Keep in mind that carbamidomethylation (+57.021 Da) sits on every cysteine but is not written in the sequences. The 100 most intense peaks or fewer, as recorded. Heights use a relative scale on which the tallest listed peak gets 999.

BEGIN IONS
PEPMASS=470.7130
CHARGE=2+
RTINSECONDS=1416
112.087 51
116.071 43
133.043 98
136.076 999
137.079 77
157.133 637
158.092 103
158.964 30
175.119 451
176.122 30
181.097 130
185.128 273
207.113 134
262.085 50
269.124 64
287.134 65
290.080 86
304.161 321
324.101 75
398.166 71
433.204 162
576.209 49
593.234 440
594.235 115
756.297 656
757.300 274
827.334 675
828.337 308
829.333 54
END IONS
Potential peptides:
1. IAYCEER - secure
Chemical formula: C39H61N11O14S | Monoisotopic mass: 939.4120 Da | Precursor mass error: -0.6 ppm | Matched intensity: 93% | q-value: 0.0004 | From protein: Selenoprotein P (Selenop, P70274) | Protein's organism: Mus musculus | Observed mass: 939.411 Da
Identified fragments: 112.087 -> Imm-R-NH3 | 133.043 -> Imm-C(cam) | 136.076 -> Imm-Y | 137.079 -> Imm-Y isotope | 157.133 -> a2 | 158.092 -> y1-NH3 | 175.119 -> y1 | 176.122 -> y1 isotope | 185.128 -> b2 | 262.085 -> int. CE-CO | 287.134 -> y2-NH3 | 290.080 -> int. CE | 304.161 -> y2 | 324.101 -> int. YC | 433.204 -> y3 | 576.209 -> y4-NH3 | 593.234 -> y4 | 594.235 -> y4 isotope | 756.297 -> y5 | 757.300 -> y5 isotope | 827.334 -> y6 | 828.337 -> y6 isotope | 829.333 -> y6 2nd isotope

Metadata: The sample originates from Mus musculus. Digestion of the proteins employed trypsin. Mass spectrometer: Q Exactive.